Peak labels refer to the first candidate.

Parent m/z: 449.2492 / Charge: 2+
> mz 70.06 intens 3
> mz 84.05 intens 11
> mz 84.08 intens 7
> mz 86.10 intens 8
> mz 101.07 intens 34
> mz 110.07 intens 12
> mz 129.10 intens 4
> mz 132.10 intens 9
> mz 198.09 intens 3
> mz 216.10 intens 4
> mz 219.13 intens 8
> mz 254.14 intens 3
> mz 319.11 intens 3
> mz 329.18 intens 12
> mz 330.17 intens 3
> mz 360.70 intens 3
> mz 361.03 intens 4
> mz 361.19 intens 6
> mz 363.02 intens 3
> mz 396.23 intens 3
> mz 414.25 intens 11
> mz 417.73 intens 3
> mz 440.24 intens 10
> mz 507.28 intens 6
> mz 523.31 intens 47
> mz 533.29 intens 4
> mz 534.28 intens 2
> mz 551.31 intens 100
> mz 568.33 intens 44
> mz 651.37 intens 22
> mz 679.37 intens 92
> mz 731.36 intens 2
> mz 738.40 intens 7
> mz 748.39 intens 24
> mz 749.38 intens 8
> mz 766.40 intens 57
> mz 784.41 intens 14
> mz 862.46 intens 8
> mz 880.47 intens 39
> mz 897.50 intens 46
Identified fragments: y(1) +L 132.10, y(2) +S 219.13, b(4) 414.25, b(5) +H 551.31, b(6) +Q 679.37, b(7) +S 766.40, y(3)-H2O 329.18, y(3)-NH3 330.17, b(4)-H2O 396.23, b(5)-H2O 533.29, b(5)-NH3 534.28, b(7)-H2O 748.39, b(7)-NH3 749.38, a(5) 523.31, a(6) 651.37, a(7) 738.40, precursor-H2O(2+) 440.24, internal-QS-H2O 198.09, internal-QS 216.10, immonium Q-NH3 84.05, immonium L/I 86.10, immonium Q 101.07, immonium H 110.07
Leading candidate: RVGTHQSL
Assignment confidence: 99%
Chemical formula: C37H64N14O12; Precursor error: +1.2 ppm; Order taken from the database: R1-T4

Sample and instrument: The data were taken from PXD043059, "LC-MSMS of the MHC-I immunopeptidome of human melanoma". Biological source: Homo sapiens. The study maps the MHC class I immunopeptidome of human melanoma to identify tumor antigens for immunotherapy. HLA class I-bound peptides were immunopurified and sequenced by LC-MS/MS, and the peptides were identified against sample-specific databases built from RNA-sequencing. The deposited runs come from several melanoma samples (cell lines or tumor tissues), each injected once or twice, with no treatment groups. Sample conditions: extract: MHC class I immunoprecipitated peptides. Protease digestion: not performed. MS/MS acquired on orbitrap.